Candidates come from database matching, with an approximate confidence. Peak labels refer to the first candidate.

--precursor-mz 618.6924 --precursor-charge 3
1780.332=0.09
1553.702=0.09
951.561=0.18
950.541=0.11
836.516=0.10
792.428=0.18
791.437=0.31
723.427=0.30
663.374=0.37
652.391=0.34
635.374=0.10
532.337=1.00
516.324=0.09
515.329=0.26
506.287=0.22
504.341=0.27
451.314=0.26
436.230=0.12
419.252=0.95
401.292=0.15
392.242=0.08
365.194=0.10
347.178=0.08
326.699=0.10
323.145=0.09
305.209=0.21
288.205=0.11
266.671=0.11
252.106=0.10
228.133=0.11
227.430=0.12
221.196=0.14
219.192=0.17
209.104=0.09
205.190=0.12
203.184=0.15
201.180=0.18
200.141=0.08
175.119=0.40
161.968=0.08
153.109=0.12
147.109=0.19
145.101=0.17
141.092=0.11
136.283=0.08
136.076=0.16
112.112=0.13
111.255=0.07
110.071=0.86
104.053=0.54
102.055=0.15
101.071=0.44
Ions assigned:
ion	m/z
immonium Q	101.071
immonium M	104.053
immonium H	110.071
y1	175.119
int. LN-CO	200.141
int. AH	209.104
int. LN	228.133
y2	288.205
int. AHN	323.145
y5²⁺	326.699
int. HNL	365.194
y3	401.292
b1	419.252
int. NLAH	436.230
a2	504.341
y4	515.329
b2	532.337
a3	635.374
y5	652.391
b3	663.374
y6	723.427
b4	791.437
y7	836.516
y8	950.541
Match: [+304.2054]-NLMQLNLAHNLLR (confidence 0.75)
Precursor neutral mass: 1853.055 Da

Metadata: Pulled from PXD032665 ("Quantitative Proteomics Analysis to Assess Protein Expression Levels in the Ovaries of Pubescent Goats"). The biological source of the sample is Capra hircus. The protease here was trypsin. The instrument used was Q Exactive HF.